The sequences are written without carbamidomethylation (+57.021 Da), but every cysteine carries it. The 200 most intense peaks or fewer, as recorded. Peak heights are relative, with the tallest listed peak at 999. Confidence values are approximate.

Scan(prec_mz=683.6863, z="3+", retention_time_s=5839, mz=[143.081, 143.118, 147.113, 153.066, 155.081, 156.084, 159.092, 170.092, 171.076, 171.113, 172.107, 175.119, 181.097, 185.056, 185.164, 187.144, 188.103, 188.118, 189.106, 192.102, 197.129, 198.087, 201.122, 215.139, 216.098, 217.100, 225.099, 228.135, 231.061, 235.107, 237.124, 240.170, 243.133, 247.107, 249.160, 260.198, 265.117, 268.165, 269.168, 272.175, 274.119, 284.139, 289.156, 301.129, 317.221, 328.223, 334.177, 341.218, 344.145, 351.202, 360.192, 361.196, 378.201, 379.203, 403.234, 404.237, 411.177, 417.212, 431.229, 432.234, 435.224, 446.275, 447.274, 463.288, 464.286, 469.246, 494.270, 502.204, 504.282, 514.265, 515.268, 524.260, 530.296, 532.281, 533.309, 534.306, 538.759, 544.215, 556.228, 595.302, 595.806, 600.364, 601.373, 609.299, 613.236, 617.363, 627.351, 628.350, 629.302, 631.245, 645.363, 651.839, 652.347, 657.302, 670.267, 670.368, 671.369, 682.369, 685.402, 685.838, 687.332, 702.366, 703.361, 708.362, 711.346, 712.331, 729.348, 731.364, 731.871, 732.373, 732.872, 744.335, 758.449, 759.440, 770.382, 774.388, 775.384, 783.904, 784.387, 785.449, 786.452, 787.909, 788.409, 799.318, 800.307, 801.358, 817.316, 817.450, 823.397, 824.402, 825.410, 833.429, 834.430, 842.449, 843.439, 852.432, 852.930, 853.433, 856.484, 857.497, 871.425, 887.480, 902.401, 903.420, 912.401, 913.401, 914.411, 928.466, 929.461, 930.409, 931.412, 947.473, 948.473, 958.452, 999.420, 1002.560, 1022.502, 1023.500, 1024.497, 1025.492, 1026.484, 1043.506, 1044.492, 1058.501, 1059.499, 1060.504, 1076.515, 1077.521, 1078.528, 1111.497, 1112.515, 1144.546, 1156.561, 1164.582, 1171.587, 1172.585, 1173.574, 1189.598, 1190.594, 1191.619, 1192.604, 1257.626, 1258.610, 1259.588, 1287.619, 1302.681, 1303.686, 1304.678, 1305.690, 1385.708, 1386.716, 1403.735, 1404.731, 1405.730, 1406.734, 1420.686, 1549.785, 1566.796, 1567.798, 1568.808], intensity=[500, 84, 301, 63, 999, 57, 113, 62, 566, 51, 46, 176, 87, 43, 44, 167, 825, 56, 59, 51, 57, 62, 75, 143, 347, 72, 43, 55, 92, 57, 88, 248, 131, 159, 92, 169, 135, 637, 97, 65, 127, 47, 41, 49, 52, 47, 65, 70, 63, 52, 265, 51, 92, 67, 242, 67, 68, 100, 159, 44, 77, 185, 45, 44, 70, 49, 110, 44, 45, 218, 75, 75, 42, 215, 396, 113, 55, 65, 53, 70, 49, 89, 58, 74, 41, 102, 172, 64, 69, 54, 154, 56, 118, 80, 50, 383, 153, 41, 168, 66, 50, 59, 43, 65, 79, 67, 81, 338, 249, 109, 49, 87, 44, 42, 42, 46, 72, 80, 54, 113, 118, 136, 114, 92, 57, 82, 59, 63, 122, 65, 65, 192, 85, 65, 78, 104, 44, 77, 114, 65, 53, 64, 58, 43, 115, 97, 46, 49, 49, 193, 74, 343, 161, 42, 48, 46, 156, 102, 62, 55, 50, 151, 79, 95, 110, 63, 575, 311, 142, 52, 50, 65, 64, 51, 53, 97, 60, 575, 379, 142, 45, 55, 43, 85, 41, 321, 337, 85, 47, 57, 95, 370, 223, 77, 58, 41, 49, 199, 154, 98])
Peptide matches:
1) NTPGIYTLLENYHSWIK, probability 0.99
Mods: none | Theoretical neutral mass: 2048.0367 Da | From protein: Serine protease 55 (PRSS55, A0AC11B4T2) | Position in protein: 247-263 | Species: Ovis aries | Measured neutral mass: 2048.037 Da | Stretches of unproven order: N1-T2, P3-I5
Fragment assignments: 147.113 y1, 260.198 y2, 446.275 y3, 533.309 y4, 670.368 y5, 833.429 y6, 947.473 y7, 1076.515 y8, 538.759 y8++, 1189.598 y9, 595.302 y9++, 1302.681 y10, 651.839 y10++, 1403.735 y11, 702.366 y11++, 1566.796 y12, 783.904 y12++, 216.098 b2, 929.461 y7-H2O, 1058.501 y8-H2O, 1059.499 y8-NH3, 1171.587 y9-H2O, 1172.585 y9-NH3, 1385.708 y11-H2O, 1386.716 y11-NH3, 775.384 y12-NH3++, 198.087 b2-H2O, 729.348 b7-H2O, 842.449 b8-H2O, 188.103 a2, 268.165 int(PGI), 328.223 int(TLL), 334.177 int(GIY), 360.192 int(IYT-H2O), 378.201 int(IYT), 411.177 int(HSW), 431.229 int(PGIY), 435.224 int(GIYT), 502.204 int(NYHS), 524.260 int(HSWI), 544.215 int(ENYH), 645.363 int(PGIYTL), 159.092 immonium W, 189.106 a2 isotope, 217.100 b2 isotope, 269.168 int(PGI) isotope, 361.196 int(IYT-H2O) isotope, 432.234 int(PGIY) isotope, 595.806 y9++ isotope, 671.369 y5 isotope, 834.430 y6 isotope, 948.473 y7 isotope, 1060.504 y8-NH3 isotope, 1077.521 y8 isotope, 1078.528 y8 2nd isotope, 1190.594 y9 isotope, 1303.686 y10 isotope, 1404.731 y11 isotope, 1405.730 y11 2nd isotope, 1406.734 y11 3rd isotope, 1567.798 y12 isotope, 1568.808 y12 2nd isotope

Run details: Material from Ovis aries was analysed. Washed sperm lysed in urea buffer, acetone-precipitated, reduced with DTT, alkylated with iodoacetamide, trypsin digested, C18 desalted; nano-UHPLC C18 with 170 min gradient, Q Exactive Plus, positive-mode DDA top-20 HCD, technical duplicates. Conditions of this sample: strain: hair sheep. The sample was digested using trypsin. The experiment used Q Exactive Plus as its mass spectrometer.